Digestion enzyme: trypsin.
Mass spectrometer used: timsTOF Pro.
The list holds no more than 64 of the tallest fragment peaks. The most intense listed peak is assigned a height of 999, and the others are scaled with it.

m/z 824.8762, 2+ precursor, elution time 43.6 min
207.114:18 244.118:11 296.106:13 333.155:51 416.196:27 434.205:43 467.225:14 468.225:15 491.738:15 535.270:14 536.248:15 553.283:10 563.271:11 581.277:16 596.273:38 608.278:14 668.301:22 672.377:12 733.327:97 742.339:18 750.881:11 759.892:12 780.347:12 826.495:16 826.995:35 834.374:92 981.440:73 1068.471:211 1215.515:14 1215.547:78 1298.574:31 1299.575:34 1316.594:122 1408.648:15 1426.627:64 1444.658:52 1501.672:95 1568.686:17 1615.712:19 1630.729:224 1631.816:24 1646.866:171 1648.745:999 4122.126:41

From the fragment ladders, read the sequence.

A precursor at m/z 824.8762 with charge 2+ means a neutral mass of 1647.738 Da.

y series from the C-terminal end, starting value H2O + H+ (19.018):
y(n) 467.225: +448.207 = residues left unassigned
y(n) 596.273: +129.048 = E
y(n) 733.327: +137.054 = H
y(n) 834.374: +101.047 = T
y(n) 981.440: +147.066 = F
y(n) 1068.471: +87.031 = S
y(n) 1215.547: +147.076 = F
y(n) 1316.594: +101.047 = T
y(n) 1444.658: +128.064 = Q
y(n) 1501.672: +57.014 = G
Gap from the last y ion to MH+: 147.07 = F

b ladder, starting at 1.007 for a proton, read from the N-terminus:
b(n) 333.155: +332.148 = residues left unassigned
b(n) 434.205: +101.050 = T
b(n) 581.277: +147.072 = F
b(n) 668.301: +87.024 = S

Together the steps give FGQTFSFTHE[448.207 Da], with each open stretch written as its mass.

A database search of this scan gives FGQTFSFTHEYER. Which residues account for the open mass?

YER weighs 448.207, for the gap of 448.207.
The peptide's calculated mass is 1647.732 Da.

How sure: 0.99
Assignments:
467.225 y3
596.273 y4
733.327 y5
834.374 y6
981.440 y7
1068.471 y8
1215.547 y9
608.278 y9^2
1316.594 y10
1444.658 y11
1501.672 y12
333.155 b3
434.205 b4
581.277 b5
668.301 b6
1298.574 y10-H2O
1299.575 y10-NH3
1426.627 y11-H2O
742.339 y12-H2O^2
416.196 b4-H2O
563.271 b5-H2O
1648.745 prec